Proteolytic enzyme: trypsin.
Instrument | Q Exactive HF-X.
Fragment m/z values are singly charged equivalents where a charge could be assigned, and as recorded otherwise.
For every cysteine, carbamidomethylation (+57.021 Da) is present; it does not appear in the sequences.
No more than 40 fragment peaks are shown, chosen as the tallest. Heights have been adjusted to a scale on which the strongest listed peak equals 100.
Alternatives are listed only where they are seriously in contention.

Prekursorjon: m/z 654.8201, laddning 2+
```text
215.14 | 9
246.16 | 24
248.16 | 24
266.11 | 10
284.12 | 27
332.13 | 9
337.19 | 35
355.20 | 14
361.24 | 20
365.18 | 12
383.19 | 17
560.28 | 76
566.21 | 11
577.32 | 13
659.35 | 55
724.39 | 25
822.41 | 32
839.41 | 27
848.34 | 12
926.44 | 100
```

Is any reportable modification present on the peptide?
Yes. Present: cyclisation to pyroglutamate on the N-terminus.

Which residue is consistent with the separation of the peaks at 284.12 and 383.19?
Gap of 99.07 observed, consistent with residue mass 99.07 for valine (V).

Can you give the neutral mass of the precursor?
1307.626 Da, obtained as 2 × (m/z − 1.00728).

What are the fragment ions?
926.44	y(8)
839.41	y(7)
284.12	b(3)
724.39	y(6)
248.16	y(2)
361.24	y(3)
383.19	b(4)
355.20	a(4)
577.32	y(5)
365.18	b(4)-H2O
266.11	b(3)-H2O
215.14	int. IT

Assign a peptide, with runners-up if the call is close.
[Gln->pyro-Glu]-QATVSDFSEITK (99%)

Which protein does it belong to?
Large ribosomal subunit protein uL2 (rplB, B1XJT6, Picosynechococcus sp.), residues 15 to 26.

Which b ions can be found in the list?
b3 and b4.

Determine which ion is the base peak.
The peak at m/z 926.44 comes from y(8), that is, the last 8 residues (SDFSEITK), charge 1+.